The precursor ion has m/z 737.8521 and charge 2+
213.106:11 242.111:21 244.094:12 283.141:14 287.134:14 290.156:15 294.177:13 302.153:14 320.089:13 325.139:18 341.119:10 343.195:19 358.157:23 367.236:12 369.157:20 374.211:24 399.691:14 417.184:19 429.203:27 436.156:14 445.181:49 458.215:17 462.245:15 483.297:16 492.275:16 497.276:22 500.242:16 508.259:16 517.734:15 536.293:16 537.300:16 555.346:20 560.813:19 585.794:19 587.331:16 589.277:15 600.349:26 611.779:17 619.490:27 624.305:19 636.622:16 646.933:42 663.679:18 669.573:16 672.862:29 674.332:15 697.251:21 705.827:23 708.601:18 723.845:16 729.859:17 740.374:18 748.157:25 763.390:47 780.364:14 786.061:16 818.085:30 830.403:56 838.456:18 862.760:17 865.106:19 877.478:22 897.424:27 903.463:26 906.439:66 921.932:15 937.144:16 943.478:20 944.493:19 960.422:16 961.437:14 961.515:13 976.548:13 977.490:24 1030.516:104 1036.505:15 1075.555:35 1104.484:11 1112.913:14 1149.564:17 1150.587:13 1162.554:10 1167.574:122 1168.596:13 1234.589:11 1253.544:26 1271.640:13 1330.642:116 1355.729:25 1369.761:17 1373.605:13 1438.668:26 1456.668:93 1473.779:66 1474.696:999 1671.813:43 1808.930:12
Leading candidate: GSYHSLYYSIER (high, 85%)
PTMs: none
Formula: C67H95N17O21
Calculated mass: 1473.6888 Da
Share of listed intensity explained: 46%
Bonds covered: 5 of 11
Neutral mass: 1473.690 Da
Residues the ladder does not order: G1-S2, Y7-R12
Identified fragments: y2-NH3 287.134, a4 417.184, b4 445.181, y6 830.403, y7 943.478, y8 1030.516, y9-H2O 1149.564, y9 1167.574, y10 1330.642, p 1474.696

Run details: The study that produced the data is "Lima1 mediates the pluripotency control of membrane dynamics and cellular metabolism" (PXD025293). Source species: Mus musculus. Recorded for this sample: treatment: proximity-dependent biotinylation of Lima1 interactors; extract: anti-biotin antibody enrichment of biotinylated peptides. The protein sample was treated with trypsin for digestion. Spectrometer: timsTOF Pro. The peak lists were processed by MaxQuant, which moves fragments of known charge to their 1+ m/z.